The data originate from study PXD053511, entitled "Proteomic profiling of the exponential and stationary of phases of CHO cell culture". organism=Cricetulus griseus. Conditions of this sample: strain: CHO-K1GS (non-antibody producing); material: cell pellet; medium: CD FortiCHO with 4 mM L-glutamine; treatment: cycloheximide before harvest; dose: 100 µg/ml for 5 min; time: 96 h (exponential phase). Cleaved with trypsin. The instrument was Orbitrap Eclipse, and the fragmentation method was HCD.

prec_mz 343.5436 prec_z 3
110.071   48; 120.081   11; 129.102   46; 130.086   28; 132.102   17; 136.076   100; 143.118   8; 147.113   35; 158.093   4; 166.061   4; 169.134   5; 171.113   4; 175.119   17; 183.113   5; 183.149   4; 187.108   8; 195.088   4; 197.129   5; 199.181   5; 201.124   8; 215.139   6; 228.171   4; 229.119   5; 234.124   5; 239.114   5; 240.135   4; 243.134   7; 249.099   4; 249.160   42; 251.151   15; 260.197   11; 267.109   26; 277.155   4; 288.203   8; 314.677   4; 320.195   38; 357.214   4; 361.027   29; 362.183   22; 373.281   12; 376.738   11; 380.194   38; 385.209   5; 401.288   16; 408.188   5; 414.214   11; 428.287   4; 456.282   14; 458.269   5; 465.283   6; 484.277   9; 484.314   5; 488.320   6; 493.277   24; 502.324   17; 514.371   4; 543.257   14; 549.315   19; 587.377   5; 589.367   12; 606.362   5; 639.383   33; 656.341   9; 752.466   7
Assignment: LYLHELLK (0.99)
Modified residues: none
Formula: C50H81N11O12
Precursor mass error: +2.3 ppm
Share of listed intensity explained: 69%
Bonds covered: 7 of 7
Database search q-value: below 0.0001
Observed mass: 1027.609 Da
Annotation: 147.113 (y1); 260.197 (y2); 373.281 (y3); 502.324 (y4); 639.383 (y5); 320.195 (y5++); 752.466 (y6); 376.738 (y6++); 458.269 (y7++); 277.155 (b2); 656.341 (b5); 129.102 (y1-H2O); 130.086 (y1-NH3); 484.314 (y4-H2O); 249.160 (a2); 215.139 (internal EL-CO); 239.114 (internal HE-CO); 243.134 (internal EL); 249.099 (internal HE-H2O); 251.151 (internal LH); 267.109 (internal HE); 362.183 (internal LHE-H2O); 380.194 (internal LHE); 414.214 (internal YLH); 493.277 (internal LHEL); 543.257 (internal YLHE); 110.071 (imm(H)); 136.076 (imm(Y))